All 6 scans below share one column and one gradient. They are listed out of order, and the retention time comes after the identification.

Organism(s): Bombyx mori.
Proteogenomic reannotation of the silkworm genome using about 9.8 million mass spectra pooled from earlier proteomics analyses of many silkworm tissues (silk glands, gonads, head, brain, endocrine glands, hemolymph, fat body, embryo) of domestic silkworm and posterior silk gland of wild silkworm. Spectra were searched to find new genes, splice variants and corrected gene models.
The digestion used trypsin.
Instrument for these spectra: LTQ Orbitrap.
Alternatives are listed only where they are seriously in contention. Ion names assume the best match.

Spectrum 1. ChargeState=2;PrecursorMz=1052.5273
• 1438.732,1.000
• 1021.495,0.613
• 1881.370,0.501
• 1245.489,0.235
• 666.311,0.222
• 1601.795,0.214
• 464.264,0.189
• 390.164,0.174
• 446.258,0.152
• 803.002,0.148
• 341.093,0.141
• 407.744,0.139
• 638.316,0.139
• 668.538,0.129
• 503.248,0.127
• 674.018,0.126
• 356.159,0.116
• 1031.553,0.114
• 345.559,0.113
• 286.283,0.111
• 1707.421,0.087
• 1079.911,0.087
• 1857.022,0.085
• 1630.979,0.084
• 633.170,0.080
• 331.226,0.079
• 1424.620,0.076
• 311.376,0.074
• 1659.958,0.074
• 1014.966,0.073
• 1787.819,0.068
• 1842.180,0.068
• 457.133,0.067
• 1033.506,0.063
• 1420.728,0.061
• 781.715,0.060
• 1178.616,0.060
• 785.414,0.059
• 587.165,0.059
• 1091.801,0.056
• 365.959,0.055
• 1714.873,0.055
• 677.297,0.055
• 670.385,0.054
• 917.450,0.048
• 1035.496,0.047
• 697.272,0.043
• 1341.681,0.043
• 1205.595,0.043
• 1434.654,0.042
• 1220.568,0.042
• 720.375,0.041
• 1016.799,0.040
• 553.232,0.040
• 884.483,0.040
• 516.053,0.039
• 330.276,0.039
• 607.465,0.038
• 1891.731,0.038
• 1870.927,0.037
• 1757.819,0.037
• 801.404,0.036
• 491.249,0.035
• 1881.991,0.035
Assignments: 670.385 [y6] | 785.414 [y7 +D] | 884.483 [y8 +V] | 1031.553 [y9 +F] | 1178.616 [y10 +F] | 1341.681 [y11 +Y] | 1438.732 [y12 +P] | 1601.795 [y13 +Y] | 801.404 [y13++] | 1714.873 [y14 +I] | 390.164 [b3 +PYE] | 503.248 [b4 +I] | 666.311 [b5 +Y] | 1220.568 [b9] | 1434.654 [b11 +VD] | 1757.819 [b14 +SHV] | 1420.728 [y12-H2O] | 638.316 [a5]
Assignment: PYEIYPYFFVDSHVISK
Confidence: 99%
Elution time: 45.0 minutes

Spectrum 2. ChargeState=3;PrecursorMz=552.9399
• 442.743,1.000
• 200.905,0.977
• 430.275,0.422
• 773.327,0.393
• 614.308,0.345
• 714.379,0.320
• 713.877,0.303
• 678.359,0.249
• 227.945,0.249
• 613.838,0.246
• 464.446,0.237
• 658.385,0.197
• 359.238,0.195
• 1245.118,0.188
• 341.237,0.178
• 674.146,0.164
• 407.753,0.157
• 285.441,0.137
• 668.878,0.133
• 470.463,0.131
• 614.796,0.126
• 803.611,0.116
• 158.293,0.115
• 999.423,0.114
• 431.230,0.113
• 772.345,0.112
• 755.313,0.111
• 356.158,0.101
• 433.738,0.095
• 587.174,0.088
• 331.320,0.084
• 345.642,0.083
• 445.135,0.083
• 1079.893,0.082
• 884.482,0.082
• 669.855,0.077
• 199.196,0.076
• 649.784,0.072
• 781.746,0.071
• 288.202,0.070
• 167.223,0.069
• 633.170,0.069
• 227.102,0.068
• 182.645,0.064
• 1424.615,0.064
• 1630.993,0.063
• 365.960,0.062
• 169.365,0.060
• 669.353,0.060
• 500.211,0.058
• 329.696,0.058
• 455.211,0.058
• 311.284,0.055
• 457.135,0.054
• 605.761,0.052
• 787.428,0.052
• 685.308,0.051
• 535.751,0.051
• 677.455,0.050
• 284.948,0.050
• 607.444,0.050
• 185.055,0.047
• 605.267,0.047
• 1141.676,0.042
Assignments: 288.202 [y2 +LR] | 359.238 [y3 +A] | 430.275 [y4 +A] | 658.385 [y6 +VE] | 329.696 [y6++] | 787.428 [y7 +E] | 884.482 [y8 +P] | 442.743 [y8++] | 613.838 [y11++ +DKV] | 678.359 [y12++ +E] | 713.877 [y13++ +A] | 773.327 [b7] | 999.423 [b9 +PE] | 500.211 [b9++] | 649.784 [b12++ +VEA] | 685.308 [b13++ +A] | 433.738 [y8-H2O++] | 669.353 [y12-H2O++] | 755.313 [b7-H2O] | 605.267 [b11-H2O++] | 605.761 [b11-NH3++] | 227.102 [internal PE] | 455.211 [internal PEVE] | 669.855 [y12-H2O++ M+1] | 714.379 [y13++ M+1]
Assignment: N[Deamidated]N[Deamidated]AEDKVPEVEAALR
Confidence: 99%
Elution time: 34.6 minutes

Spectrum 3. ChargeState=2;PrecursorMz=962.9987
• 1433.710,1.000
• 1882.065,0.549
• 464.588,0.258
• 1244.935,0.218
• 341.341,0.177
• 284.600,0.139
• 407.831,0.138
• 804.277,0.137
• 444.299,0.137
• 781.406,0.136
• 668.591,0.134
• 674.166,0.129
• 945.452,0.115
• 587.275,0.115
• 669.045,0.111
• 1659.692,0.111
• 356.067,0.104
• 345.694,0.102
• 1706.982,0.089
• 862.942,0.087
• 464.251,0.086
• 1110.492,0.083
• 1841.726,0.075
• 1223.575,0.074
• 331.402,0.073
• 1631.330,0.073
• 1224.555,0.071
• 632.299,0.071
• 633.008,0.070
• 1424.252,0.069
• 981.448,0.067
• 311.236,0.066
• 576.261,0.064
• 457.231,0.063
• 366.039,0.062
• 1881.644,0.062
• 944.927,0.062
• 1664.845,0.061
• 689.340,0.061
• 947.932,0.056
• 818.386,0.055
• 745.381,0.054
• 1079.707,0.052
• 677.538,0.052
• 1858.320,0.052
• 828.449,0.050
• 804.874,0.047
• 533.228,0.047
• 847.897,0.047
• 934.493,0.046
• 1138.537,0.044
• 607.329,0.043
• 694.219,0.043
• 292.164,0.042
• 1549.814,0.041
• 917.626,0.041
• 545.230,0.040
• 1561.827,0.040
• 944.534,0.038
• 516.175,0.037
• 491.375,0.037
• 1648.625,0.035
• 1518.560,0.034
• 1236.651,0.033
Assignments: 576.261 [y6] | 689.340 [y7 +L] | 818.386 [y8 +Q[Deamidated]] | 981.448 [y9 +Y] | 1110.492 [y10 +E] | 1223.575 [y11 +L] | 1433.710 [y13 +PI] | 1561.827 [y14 +K] | 781.406 [y14++] | 862.942 [y15++ +Y] | 944.534 [b8] | 1236.651 [b10 +YQ[Deamidated]] | 1549.814 [b13 +LAE] | 1664.845 [b14 +D]
Assignment: SIYKPILEYQ[Deamidated]LAEDGGK
Confidence: 99%
Elution time: 39.6 minutes

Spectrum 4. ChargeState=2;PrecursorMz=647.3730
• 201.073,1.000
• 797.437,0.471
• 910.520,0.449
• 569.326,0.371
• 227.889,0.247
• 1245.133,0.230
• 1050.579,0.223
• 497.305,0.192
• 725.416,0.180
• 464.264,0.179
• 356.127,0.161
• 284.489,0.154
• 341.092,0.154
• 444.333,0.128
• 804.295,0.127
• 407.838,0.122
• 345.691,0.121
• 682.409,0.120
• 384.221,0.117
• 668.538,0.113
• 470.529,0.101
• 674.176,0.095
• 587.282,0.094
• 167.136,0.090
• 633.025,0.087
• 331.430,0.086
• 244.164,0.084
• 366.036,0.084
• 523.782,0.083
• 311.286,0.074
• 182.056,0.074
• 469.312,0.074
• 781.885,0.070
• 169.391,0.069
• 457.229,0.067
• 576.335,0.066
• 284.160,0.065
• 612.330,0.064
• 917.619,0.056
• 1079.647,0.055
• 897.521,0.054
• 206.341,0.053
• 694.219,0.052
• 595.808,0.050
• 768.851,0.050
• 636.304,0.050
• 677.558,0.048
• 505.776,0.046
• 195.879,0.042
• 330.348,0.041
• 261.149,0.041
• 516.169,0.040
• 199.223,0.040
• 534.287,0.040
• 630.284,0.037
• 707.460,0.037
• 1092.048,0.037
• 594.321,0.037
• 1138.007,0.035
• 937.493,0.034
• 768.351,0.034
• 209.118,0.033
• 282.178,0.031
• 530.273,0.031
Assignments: 244.164 [y2 +PK] | 569.326 [y5 +PN[Deamidated]L] | 682.409 [y6 +L] | 797.437 [y7 +D] | 910.520 [y8 +L] | 576.335 [y11++ +AGL] | 384.221 [b5] | 497.305 [b6 +L] | 612.330 [b7 +D] | 725.416 [b8 +L] | 937.493 [b10 +PN[Deamidated]] | 1050.579 [b11 +L] | 594.321 [b7-H2O] | 469.312 [a6]
Assignment: AAAGLLDLPN[Deamidated]LPK
Confidence: 95%
Elution time: 42.9 minutes

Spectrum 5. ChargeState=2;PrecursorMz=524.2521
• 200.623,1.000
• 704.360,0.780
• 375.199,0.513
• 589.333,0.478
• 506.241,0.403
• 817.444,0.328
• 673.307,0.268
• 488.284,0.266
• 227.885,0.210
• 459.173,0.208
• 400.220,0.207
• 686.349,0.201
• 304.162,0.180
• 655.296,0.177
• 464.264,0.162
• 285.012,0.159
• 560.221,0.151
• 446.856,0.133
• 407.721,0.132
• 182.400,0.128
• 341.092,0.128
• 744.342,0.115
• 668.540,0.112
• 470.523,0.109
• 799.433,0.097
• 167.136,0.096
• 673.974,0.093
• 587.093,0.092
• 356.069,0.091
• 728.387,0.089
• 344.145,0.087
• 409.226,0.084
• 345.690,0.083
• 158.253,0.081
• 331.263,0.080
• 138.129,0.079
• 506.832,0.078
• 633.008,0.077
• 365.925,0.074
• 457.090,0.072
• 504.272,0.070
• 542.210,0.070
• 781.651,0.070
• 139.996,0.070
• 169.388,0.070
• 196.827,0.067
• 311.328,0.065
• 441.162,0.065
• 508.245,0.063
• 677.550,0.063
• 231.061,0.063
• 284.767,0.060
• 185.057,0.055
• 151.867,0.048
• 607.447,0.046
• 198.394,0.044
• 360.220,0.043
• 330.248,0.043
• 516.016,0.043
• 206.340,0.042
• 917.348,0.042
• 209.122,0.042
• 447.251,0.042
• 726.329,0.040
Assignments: 304.162 [y2 +ER] | 375.199 [y3 +A] | 488.284 [y4 +L] | 589.333 [y5 +T] | 704.360 [y6 +D] | 817.444 [y7 +L] | 409.226 [y7++] | 231.061 [b2 +N[Deamidated]D] | 344.145 [b3 +L] | 459.173 [b4 +D] | 560.221 [b5 +T] | 673.307 [b6 +L] | 744.342 [b7 +A] | 686.349 [y6-H2O] | 799.433 [y7-H2O] | 400.220 [y7-H2O++] | 441.162 [b4-H2O] | 542.210 [b5-H2O] | 655.296 [b6-H2O] | 726.329 [b7-H2O]
Assignment: N[Deamidated]DLDTLAER
Confidence: 99%
Elution time: 34.5 minutes

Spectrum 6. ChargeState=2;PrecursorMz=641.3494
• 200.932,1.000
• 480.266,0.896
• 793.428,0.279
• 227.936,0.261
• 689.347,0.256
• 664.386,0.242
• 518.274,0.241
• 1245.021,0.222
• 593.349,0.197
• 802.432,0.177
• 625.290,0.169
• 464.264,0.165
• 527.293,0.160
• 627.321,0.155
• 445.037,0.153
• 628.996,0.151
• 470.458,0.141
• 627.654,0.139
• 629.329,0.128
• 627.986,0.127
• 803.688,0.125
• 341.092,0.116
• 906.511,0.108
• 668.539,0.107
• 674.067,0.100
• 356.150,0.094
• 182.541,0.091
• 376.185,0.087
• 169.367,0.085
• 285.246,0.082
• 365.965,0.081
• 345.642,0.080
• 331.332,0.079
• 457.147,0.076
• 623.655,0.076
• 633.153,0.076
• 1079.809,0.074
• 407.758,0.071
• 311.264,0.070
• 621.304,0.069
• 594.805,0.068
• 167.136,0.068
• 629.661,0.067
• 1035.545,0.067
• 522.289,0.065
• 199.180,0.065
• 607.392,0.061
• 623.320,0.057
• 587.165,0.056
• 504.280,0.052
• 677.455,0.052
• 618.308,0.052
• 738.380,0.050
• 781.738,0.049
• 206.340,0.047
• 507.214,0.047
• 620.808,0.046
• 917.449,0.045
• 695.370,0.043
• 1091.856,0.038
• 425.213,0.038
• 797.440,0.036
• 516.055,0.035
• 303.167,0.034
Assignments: 480.266 [y4] | 593.349 [y5 +L] | 664.386 [y6 +A] | 793.428 [y7 +E] | 906.511 [y8 +L] | 527.293 [y9++ +F] | 376.185 [b3 +N[Deamidated]IF] | 618.308 [b5 +LE] | 689.347 [b6 +A] | 802.432 [b7 +L]
Assignment: N[Deamidated]IFLEALPHAR
Confidence: 99%
Elution time: 37.9 minutes